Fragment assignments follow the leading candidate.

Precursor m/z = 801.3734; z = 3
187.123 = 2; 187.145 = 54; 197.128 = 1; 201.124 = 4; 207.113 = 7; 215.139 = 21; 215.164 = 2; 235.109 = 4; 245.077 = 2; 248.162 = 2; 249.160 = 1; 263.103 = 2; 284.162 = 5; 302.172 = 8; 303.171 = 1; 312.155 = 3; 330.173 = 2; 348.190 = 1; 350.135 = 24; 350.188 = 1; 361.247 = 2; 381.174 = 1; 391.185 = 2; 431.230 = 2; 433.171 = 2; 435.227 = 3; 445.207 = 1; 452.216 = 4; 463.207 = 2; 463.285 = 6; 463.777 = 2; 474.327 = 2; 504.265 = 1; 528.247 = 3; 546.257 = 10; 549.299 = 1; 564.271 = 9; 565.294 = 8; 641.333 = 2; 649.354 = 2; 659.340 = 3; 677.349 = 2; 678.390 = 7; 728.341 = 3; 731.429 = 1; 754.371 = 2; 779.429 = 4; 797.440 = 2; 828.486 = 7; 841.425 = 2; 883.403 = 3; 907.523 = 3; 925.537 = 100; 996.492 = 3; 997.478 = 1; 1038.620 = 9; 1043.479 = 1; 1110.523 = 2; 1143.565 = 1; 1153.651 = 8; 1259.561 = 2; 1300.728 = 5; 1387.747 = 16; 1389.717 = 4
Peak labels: y3 391.19, y4 504.27, b6 728.34, y6 754.37, b7 841.43, y7 883.40, y8 996.49, b17-H2O(2+) 997.48, b9 1043.48, y9 1143.57, b11 1259.56
Best candidate: HLFSENLSDESFLESYIDEK
Estimated confidence: fairly high, 90%
Modifications: none
Theoretical neutral mass: 2401.0962 Da
Error: +0.9 ppm
Share of listed intensity explained: 5%
Precursor neutral mass: 2401.098 Da
Order not shown by the fragments: H1-N6, S8-D9, E10-S11, S15-Y16, D18-K20

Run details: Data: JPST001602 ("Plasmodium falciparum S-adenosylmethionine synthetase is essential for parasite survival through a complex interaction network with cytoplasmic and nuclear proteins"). Experimental condition: organism: Plasmodium falciparum; strain: NF54; extract: streptavidin pull-down of biotinylated proteins; method: nanoLC-MS/MS Orbitrap Exploris 480 DDA positive mode. Peptides were generated by digestion with trypsin. Note that fragmentation was by HCD.